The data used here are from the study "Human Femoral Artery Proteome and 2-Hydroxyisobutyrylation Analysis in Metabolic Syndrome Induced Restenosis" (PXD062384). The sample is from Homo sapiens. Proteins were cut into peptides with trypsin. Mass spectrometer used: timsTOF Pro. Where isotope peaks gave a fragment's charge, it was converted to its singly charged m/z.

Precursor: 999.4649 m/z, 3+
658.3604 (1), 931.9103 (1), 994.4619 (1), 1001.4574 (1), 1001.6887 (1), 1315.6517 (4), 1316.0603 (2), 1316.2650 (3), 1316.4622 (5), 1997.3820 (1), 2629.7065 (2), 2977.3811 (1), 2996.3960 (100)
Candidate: C(cys)DLKENLLKDNC(cam)APESIEFPVSEAR [outside chance]
Neutral mass: 2995.373 Da
Ion assignments: y6 at 658.3604 | b15(2+) at 931.9103 | precursor at 2996.3960